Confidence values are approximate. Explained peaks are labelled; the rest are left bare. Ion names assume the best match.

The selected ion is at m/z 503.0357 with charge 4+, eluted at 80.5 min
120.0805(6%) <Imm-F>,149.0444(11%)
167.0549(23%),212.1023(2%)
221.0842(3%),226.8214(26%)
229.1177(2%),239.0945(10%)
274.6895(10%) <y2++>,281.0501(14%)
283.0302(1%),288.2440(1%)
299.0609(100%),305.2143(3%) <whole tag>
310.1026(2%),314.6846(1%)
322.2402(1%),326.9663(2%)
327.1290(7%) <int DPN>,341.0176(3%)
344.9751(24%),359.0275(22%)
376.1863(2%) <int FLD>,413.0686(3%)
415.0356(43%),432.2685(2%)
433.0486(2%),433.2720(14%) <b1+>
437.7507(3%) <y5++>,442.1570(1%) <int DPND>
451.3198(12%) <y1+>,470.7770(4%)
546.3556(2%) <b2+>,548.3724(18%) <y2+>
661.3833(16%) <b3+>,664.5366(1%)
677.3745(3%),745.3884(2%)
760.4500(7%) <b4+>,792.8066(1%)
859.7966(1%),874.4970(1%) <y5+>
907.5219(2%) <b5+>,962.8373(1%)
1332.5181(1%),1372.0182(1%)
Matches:
1. [+304.2071]-QLDVFLDPNDPK[+304.2071] - 99%
PTMs: a TMTpro tag on the N-terminus and a TMTpro tag on K12
Elemental formula: C79[13C]14H147N17[15N]4O27
Calculated mass: 2008.1126 Da
Error: +0.5 ppm
Bonds covered: 8 of 11
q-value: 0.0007
Order not fixed by the main ion series: L6-D7, P8-D10

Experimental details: The proteins were cleaved with trypsin. The data come from Orbitrap Fusion Lumos.